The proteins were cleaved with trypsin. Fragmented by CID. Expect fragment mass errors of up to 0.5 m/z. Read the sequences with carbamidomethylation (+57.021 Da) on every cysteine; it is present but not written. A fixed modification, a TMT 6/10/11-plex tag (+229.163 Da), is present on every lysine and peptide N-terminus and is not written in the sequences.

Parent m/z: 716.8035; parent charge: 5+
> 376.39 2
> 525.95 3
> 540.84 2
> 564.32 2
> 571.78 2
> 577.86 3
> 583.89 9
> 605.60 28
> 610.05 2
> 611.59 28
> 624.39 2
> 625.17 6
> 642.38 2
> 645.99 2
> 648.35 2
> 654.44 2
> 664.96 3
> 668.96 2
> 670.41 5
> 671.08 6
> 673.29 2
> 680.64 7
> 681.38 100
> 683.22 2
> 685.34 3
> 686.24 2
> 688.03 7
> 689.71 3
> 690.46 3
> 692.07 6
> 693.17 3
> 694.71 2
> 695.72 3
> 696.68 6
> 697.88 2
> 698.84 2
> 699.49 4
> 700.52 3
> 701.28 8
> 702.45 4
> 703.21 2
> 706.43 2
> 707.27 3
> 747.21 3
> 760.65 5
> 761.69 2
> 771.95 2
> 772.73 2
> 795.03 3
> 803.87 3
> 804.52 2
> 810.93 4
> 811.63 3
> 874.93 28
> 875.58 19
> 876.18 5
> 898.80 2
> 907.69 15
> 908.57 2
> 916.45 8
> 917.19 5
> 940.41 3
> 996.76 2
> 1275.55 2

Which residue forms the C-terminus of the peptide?
Lysine, symbol K.

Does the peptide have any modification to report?
No, none.

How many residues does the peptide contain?
Number of residues: 27.

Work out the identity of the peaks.
y13++ at 916.45, y13+++ at 611.59, b5 at 699.49, b13++ at 810.93, b14++ at 874.93, y13-H2O+++ at 605.60, b5-H2O or y8++ at 681.38, y13-H2O++ or b7-NH3 at 907.69

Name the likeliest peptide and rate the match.
TPALSPQRPLTTQQPQSGTLKEPDSSK
How sure: 0.99

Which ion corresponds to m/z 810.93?
Ion b13++ is the peak at m/z 810.93: the first 13 residues (TPALSPQRPLTTQ), charge 2+.